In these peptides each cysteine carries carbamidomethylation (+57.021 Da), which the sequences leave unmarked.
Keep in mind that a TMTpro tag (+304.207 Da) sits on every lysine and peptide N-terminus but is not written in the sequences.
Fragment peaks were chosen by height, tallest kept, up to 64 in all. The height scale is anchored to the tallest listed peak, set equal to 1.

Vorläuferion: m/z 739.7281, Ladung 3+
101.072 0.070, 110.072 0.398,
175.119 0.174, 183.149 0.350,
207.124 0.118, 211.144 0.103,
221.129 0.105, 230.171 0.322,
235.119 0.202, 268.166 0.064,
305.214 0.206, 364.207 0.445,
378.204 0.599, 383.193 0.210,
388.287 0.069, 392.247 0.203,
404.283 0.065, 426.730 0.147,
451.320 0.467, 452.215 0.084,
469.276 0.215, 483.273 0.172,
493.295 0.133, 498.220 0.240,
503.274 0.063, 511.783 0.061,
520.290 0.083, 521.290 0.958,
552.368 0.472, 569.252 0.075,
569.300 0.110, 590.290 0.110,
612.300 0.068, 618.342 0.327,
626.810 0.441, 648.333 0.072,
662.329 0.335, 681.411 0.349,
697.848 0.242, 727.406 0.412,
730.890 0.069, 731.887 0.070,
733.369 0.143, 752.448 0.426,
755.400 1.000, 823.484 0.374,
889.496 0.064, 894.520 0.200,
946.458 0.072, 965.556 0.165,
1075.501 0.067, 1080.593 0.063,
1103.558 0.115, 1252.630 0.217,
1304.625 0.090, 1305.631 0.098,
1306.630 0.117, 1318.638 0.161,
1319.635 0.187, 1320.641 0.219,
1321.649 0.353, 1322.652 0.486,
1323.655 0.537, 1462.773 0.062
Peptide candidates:
1. SEPHPIGDDAAAAETK	very high, 99%
Formula: C83[13C]14H155N21[15N]4O33
Theoretical neutral mass: 2216.1570 Da
Error: +2.5 ppm
Cleavages seen: 15 of 15
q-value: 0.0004
Precursor neutral mass: 2216.162 Da
Residues the ladder does not order: none
Interpreted peaks:
ion	m/z
y1	451.32
y2	552.37
y3	681.41
y4	752.45
y5	823.48
y6	894.52
y8	1080.59
y12	1462.77
y12^2+	731.89
b1	392.25
b2	521.29
b3	618.34
b4	755.40
b4^2+	378.20
b5^2+	426.73
b6^2+	483.27
b7^2+	511.78
b8^2+	569.30
b9^2+	626.81
b10	1323.66
b10^2+	662.33
b11^2+	697.85
b12^2+	733.37
b2-H2O	503.27
b10-H2O	1305.63
a2	493.30
a4	727.41
PI-CO internal	183.15
PH-CO internal	207.12
PI internal	211.14
PH internal	235.12
PIG internal	268.17
PIGD internal	383.19
PIGDD internal	498.22
immonium H	110.07
tag ion	305.21
b10-H2O iso1	1306.63

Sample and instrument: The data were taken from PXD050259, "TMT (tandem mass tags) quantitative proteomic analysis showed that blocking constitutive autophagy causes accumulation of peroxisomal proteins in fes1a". The sample material stems from Arabidopsis thaliana. Proteolysis: trypsin. Recorded with HCD fragmentation (instrument: Q Exactive HF).